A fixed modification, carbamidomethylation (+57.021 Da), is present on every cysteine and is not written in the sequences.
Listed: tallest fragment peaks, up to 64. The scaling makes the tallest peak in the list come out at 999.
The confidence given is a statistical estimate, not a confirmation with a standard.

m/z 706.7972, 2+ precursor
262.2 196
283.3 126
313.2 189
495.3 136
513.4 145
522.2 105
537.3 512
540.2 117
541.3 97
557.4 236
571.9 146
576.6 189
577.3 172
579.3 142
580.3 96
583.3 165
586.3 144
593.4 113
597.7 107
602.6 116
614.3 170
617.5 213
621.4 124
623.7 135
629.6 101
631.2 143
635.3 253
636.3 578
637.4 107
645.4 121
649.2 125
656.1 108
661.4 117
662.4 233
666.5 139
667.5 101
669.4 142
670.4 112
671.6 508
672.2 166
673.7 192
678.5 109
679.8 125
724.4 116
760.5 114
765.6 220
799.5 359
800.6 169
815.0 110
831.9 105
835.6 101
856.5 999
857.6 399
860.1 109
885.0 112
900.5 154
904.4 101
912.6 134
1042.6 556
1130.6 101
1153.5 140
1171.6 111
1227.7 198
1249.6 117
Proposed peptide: ANGQWGYVCDDK, 0.99
PTMs: only the fixed ones; Precursor mass error: -2.0 ppm; Matched intensity: 45%; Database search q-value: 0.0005; Protein: Tequila, isoform G (teq, Q9VSU2); Taxon: Drosophila melanogaster; Neutral mass: 1411.580 Da; Stretches of unproven order: G3-Q4, C9-D10, D11-K12
Ion assignments: 856.5 -> y7; 636.3 -> y5; 1042.6 -> y8; 537.3 -> y4; 671.6 -> y11++; 857.6 -> y7 M+1; 799.5 -> y6; 557.4 -> b5; 1227.7 -> y10; 262.2 -> y2; 614.3 -> b6 or y10++; 800.6 -> y6 M+1; 540.2 -> b5-NH3; 1249.6 -> b11-NH3; 760.5 -> b7-NH3; 637.4 -> y5 M+1

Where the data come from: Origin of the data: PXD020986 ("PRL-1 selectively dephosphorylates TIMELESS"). The sample was sourced from Drosophila melanogaster. Experimental condition: strain: S2; material: cells, immunoprecipitated gel band. Proteins were digested with trypsin. Precursors were fragmented using CID; instrument: LTQ Orbitrap Elite. Expect fragment mass errors of up to 0.5 m/z.